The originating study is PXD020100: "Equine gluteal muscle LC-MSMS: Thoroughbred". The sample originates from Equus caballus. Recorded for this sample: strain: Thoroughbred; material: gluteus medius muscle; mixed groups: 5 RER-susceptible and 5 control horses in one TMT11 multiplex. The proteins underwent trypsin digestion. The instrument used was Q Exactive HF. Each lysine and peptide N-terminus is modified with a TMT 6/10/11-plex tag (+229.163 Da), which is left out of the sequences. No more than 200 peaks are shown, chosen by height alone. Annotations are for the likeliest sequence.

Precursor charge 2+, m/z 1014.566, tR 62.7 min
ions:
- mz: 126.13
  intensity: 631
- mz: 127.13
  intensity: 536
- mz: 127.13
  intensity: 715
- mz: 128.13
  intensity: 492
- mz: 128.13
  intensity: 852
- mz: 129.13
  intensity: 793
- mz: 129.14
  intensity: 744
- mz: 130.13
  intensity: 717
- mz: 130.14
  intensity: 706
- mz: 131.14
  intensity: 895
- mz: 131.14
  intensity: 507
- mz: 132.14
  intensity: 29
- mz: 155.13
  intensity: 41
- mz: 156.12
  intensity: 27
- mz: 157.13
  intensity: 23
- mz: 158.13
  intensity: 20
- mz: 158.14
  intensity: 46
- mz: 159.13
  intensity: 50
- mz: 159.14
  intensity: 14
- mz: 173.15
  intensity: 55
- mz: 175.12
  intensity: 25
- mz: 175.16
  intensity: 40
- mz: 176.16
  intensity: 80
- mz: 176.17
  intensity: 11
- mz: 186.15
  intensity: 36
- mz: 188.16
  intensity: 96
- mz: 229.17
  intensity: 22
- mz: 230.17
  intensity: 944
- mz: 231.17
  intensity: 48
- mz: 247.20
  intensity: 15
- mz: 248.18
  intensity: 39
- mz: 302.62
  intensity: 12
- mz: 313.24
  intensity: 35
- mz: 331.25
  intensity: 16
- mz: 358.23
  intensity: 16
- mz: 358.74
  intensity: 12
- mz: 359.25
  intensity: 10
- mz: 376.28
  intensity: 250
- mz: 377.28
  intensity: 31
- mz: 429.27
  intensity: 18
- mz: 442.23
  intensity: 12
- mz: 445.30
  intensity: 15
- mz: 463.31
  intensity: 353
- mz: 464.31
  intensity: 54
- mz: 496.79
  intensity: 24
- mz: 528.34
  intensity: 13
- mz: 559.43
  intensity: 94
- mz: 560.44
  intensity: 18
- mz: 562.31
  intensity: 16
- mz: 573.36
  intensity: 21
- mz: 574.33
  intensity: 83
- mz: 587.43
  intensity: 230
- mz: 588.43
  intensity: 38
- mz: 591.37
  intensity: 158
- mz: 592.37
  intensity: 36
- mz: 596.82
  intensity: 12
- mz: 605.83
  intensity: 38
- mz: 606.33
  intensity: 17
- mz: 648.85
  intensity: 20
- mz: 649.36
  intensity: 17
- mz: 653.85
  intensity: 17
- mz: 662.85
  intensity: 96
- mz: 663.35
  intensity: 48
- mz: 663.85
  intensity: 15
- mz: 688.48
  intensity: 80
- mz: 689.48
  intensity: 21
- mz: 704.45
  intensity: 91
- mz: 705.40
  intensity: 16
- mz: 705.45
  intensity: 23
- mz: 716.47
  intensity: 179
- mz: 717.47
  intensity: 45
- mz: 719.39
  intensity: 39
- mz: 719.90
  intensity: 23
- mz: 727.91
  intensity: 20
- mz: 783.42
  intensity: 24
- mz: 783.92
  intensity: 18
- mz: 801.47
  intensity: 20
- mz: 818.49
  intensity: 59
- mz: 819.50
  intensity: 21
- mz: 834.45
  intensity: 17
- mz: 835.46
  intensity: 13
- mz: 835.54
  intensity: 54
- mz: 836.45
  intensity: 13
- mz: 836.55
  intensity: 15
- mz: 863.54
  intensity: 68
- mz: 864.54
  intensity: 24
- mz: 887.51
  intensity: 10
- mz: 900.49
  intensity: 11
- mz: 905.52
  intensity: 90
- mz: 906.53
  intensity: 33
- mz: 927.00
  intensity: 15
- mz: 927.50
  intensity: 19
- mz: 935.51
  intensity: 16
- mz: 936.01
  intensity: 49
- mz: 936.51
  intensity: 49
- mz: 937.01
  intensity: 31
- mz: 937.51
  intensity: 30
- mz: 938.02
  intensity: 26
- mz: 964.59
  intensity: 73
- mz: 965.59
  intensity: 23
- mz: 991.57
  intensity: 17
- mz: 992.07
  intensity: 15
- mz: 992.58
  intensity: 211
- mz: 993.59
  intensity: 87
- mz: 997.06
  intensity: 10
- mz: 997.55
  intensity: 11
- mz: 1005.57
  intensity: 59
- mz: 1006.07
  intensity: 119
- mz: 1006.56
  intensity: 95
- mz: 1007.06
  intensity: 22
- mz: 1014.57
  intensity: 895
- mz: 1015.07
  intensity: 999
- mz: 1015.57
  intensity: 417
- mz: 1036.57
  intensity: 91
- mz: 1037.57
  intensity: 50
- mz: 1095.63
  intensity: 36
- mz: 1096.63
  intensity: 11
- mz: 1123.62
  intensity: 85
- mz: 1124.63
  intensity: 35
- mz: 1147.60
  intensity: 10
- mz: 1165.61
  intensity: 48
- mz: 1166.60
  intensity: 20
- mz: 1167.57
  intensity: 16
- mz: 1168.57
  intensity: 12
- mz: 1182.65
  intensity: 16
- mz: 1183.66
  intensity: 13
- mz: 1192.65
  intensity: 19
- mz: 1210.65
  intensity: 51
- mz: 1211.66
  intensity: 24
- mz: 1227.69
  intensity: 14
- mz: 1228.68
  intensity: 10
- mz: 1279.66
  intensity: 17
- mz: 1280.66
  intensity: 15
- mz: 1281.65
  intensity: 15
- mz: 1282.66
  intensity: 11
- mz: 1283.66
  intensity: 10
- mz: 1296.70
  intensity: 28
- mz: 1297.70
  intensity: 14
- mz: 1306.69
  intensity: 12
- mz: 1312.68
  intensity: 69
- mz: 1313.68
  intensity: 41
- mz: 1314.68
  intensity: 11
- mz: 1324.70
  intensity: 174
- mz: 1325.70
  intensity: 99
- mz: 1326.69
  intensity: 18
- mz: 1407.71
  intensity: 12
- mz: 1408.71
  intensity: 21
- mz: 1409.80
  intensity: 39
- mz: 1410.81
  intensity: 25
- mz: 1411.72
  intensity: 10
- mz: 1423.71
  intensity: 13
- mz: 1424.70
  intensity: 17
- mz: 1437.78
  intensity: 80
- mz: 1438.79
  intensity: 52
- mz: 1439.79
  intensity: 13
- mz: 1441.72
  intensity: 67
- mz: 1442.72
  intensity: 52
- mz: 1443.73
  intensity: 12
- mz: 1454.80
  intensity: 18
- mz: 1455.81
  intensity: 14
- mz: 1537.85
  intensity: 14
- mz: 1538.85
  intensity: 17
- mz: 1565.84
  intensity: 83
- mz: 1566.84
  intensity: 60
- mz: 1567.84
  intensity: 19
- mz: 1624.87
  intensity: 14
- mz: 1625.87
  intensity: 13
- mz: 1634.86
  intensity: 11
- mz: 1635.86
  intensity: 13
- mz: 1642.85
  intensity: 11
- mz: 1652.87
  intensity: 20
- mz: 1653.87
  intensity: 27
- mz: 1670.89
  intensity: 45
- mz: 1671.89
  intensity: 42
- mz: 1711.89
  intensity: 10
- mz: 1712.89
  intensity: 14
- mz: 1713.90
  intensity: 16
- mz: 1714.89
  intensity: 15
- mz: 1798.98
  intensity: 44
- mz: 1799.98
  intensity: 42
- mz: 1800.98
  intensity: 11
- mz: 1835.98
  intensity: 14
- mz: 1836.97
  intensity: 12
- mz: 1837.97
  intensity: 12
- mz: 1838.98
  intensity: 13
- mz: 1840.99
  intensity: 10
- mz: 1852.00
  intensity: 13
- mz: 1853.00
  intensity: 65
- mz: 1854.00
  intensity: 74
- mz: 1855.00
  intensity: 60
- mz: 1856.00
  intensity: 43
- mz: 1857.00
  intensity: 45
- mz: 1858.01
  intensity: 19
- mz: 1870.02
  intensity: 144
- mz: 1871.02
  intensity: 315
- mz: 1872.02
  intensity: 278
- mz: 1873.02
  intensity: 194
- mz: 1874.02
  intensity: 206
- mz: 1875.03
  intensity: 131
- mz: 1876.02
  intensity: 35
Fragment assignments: reporter ion (126.13), reporter ion (127.13), reporter ion (127.13), reporter ion (128.13), reporter ion (128.13), reporter ion (129.13), reporter ion (129.14), reporter ion (130.13), reporter ion (130.14), reporter ion (131.14), reporter ion (131.14), reporter ion 13C (132.14), intact tag (230.17), intact tag 13C (231.17), y1-NH3 (359.25), y1 (376.28), y1 13C (377.28), y2-H2O (445.30), y2 (463.31), y2 13C (464.31), a1 (559.43), a1 13C (560.44), b5++ (562.31), y3-H2O (573.36), y3-NH3 (574.33), b1 (587.43), b1 13C (588.43), y3 (591.37), y3 13C (592.37), b6-H2O++ (596.82), b6++ (605.83), b6++ 13C (606.33), b7-H2O++ (653.85), b7++ (662.85), b7++ 13C (663.35), b7++ 13C2 (663.85), a2 (688.48), a2 13C (689.48), y4 (704.45), y4 13C (705.45), b2 (716.47), b2 13C (717.47), b8++ (719.39), b8++ 13C (719.90), b9++ (783.42), b9++ 13C (783.92), y5-NH3 (801.47), y5 (818.49), y5 13C (819.50), a3 (835.54), a3 13C (836.55), b3 (863.54), b3 13C (864.54), y6-H2O (887.51), y6 (905.52), y6 13C (906.53), a4 (964.59), a4 13C (965.59), b4 (992.58), b4 13C (993.59), p-H2O++ (1005.57), p-NH3++ (1006.07), p-NH3++ 13C (1006.56), p-NH3++ 13C2 (1007.06), p++ (1014.57), p++ 13C (1015.07), p++ 13C2 (1015.57), y7 (1036.57), y7 13C (1037.57), a5 (1095.63), a5 13C (1096.63), b5 (1123.62), b5 13C (1124.63), y8-H2O (1147.60), y8 (1165.61), y8 13C (1166.60), a6 (1182.65), a6 13C (1183.66), b6-H2O (1192.65), b6 (1210.65), b6 13C (1211.66), a7 (1296.70), a7 13C (1297.70), b7-H2O (1306.69), y9 (1312.68), y9 13C (1313.68), y9 13C2 (1314.68), b7 (1324.70), b7 13C (1325.70), b7 13C2 (1326.69), y10-H2O (1423.71), y10-NH3 (1424.70), b8 (1437.78), b8 13C (1438.79), b8 13C2 (1439.79), y10 (1441.72), y10 13C (1442.72), y10 13C2 (1443.73), a9 (1537.85), a9 13C (1538.85), b9 (1565.84), b9 13C (1566.84), b9 13C2 (1567.84), a10 (1624.87), a10 13C (1625.87), b10-H2O (1634.86), b10-NH3 (1635.86), b10 (1652.87), b10 13C (1653.87)
Candidate sequences:
  KEFEMSNLQSK 0.99
Formula: C81[13C]12H153N18[15N]3O26S
Matched intensity: 82%
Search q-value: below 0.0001
Source protein: Myosin-1 (MYH1, Q8MJV0)
Protein positions: 1086-1096